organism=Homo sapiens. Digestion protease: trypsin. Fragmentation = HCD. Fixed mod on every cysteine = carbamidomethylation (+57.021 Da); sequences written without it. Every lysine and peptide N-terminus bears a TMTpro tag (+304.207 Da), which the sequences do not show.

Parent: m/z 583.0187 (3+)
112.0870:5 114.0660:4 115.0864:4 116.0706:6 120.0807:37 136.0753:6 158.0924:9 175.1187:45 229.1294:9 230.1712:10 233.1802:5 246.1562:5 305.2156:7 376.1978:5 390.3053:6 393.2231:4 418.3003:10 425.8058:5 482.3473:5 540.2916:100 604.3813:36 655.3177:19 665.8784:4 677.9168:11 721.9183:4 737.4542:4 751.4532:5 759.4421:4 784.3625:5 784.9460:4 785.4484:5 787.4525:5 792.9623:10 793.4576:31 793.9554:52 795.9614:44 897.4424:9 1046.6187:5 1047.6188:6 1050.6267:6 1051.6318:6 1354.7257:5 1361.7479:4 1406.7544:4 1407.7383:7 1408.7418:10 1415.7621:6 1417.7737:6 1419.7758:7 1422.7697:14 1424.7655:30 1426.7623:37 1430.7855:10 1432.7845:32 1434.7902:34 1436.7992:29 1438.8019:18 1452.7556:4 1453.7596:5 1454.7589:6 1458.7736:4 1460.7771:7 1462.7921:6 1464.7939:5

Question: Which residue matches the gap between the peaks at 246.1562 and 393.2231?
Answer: The residue mass of phenylalanine (F) is 147.0684, which matches the gap of 147.0669.

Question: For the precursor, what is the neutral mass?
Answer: Result 1746.034 Da; calc: (m/z − 1.00728) × 3.

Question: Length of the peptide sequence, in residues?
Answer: Residue count: 9.

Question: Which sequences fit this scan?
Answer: {"LKLEDFFAR": "99%"}

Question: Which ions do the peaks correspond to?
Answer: 112.0870 is imm. R-NH3; 120.0807 is imm. F; 158.0924 is y1-NH3; 175.1187 is y1; 229.1294 is y2-NH3; 246.1562 is y2; 305.2156 is tag ion; 376.1978 is y3-NH3; 390.3053 is a1; 393.2231 is y3; 418.3003 is b1; 425.8058 is b2 2+; 482.3473 is b3 2+; 540.2916 is y4; 604.3813 is b5 2+; 655.3177 is y5; 677.9168 is b6 2+; 751.4532 is b7 2+; 784.3625 is y6; 897.4424 is y7

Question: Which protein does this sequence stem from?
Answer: Glucose-6-phosphate 1-dehydrogenase (G6PD, P11413), residues 96 to 104.

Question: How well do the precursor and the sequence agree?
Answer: Since the calculated m/z is 583.0181, the error works out to +1.0 ppm.

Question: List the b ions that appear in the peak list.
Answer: b1, b2, b3, b5, b6 and b7.